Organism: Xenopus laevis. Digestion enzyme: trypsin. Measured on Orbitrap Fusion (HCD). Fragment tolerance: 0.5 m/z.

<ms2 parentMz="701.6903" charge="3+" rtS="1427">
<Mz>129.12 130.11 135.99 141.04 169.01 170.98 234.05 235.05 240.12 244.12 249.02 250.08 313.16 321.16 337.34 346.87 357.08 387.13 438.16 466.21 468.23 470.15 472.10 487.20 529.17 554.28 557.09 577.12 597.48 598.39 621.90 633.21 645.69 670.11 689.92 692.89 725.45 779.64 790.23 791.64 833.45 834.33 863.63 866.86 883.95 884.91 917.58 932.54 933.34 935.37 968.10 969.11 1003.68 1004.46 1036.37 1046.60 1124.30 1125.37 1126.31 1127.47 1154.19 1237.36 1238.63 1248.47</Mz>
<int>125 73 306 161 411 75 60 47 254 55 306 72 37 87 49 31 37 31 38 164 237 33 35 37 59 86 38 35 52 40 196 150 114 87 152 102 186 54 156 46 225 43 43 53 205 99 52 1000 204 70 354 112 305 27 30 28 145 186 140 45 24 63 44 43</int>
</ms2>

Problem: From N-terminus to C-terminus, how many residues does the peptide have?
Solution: The peptide is 21 residues long.

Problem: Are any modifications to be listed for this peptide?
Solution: No modification to report.

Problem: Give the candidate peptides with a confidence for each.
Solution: PAAPTSEALASGDGQQRPPPR
Estimated confidence: 99%
Lower-ranked matches: none close

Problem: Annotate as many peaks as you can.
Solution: {"466.21": "y4+", "935.37": "y8+", "468.23": "y8++", "554.28": "y10++", "633.21": "y12++", "689.92": "y13++", "725.45": "y14++", "790.23": "y15++", "833.45": "y16++", "883.95": "y17++", "932.54": "y18++", "621.90": "y18+++", "968.10": "y19++", "645.69": "y19+++", "1003.68": "y20++", "169.01": "b2+", "240.12": "b3+", "438.16": "b5+", "141.04": "a2+"}

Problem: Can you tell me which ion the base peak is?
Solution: The peak at m/z 932.54 comes from y18++, that is, the last 18 residues (PTSEALASGDGQQRPPPR), charge 2+.

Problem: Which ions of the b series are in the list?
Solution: b2, b3 and b5.

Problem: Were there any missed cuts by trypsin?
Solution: No site was missed.